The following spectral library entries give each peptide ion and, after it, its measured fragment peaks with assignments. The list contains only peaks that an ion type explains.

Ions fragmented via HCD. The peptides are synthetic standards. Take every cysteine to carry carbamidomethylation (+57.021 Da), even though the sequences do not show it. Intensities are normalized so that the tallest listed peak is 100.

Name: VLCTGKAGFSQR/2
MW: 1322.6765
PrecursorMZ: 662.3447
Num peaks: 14
175.118 16 y1
185.164 11 a2
373.190 20 b3
474.237 9 b4
556.268 100 y10++
594.301 20 y5
612.810 27 y11++
653.340 64 precursor-H2O++
665.337 34 y6
730.390 18 b7
850.455 14 y8
934.472 11 b9
951.503 23 y9
1111.527 17 y10
Match probability: 99%

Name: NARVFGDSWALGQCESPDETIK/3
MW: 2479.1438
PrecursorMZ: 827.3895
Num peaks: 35
147.112 11 y1
159.091 14 imm(W)
361.243 13 y3
508.238 14 b9-H2O++
517.246 29 b9++
539.740 28 y9++
552.765 70 b10++
588.325 10 b5
594.765 13 y10-H2O++
603.768 19 y10++
609.308 30 b11++
623.763 15 y11-NH3++
632.275 19 y11++
637.819 14 b12++
688.820 47 y12++
701.850 17 b13++
702.364 65 y6
724.339 13 y13++
760.373 16 b7
781.864 22 b14++
789.398 67 y7
821.723 42 precursor-NH3+++
847.405 27 b8
918.439 53 y8
1033.493 27 b9
1060.471 10 b19++
1078.469 76 y9
1104.522 100 b10
1206.534 20 y10
1217.604 66 b11
1246.535 10 y11-NH3
1263.553 88 y11
1274.633 26 b12
1376.640 21 y12
1402.673 15 b13
Match probability: 99%